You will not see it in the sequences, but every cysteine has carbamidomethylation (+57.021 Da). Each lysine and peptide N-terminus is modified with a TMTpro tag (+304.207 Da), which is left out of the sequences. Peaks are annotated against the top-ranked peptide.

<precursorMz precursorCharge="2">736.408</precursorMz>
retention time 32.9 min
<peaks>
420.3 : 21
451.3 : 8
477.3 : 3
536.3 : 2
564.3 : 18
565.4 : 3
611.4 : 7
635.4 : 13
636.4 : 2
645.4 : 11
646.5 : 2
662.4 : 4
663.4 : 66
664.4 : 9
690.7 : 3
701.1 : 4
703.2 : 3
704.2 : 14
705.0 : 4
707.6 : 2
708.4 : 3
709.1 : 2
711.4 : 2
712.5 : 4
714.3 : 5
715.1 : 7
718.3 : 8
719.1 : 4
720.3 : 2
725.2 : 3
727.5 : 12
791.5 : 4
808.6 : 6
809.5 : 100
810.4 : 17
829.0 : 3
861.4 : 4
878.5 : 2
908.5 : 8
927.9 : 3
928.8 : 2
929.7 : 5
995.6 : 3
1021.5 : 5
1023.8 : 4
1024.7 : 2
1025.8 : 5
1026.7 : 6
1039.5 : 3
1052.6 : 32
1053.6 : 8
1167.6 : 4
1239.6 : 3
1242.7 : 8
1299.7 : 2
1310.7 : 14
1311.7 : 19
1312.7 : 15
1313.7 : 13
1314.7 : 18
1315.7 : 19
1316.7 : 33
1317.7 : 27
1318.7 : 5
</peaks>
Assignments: [(420.3, "b1"), (451.3, "y1"), (477.3, "b2"), (536.3, "a3"), (564.3, "b3"), (565.4, "b3 13C"), (611.4, "y2"), (635.4, "a4"), (645.4, "b4-H2O"), (646.5, "b4-H2O 13C"), (663.4, "b4"), (664.4, "b4 13C"), (712.5, "y3"), (727.5, "precursor-H2O^2"), (791.5, "y4-H2O"), (809.5, "y4"), (810.4, "y4 13C"), (861.4, "b6"), (908.5, "y5"), (995.6, "y6"), (1021.5, "b7"), (1052.6, "y7"), (1053.6, "y7 13C")]
Hits:
  N[Deamidated]GSVPTCK (0.99)
Modifications: deamidation on N1; Chemical formula: C50[13C]14H108N12[15N]4O20S; Explained intensity: 55%; Bond coverage: 7 of 7; Taxon: Homo sapiens

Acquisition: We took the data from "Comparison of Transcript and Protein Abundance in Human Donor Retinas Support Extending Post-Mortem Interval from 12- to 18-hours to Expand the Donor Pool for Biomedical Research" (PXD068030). The origin of the sample is Homo sapiens. The study tested whether extending the post-mortem interval from 12 to 18 hours changes transcript and protein abundance in human donor retinas. Paired eyes from 7 donors were used: the right eye retina was preserved at 12 hours and the left eye at 18 hours. Proteins were measured by TMTpro 16-plex quantitative proteomics, with all samples in one multiplex split into high-pH fractions. Recorded for this sample: material: retina (macular punch inferior to fovea); mixed in multiplex: post-mortem interval 12 h and 18 h, 7 donors; fraction: high pH fraction 22% acetonitrile. Cleaved with trypsin. The instrument was Orbitrap Eclipse, and the fragmentation method was CID. Expect fragment mass errors of up to 0.5 m/z.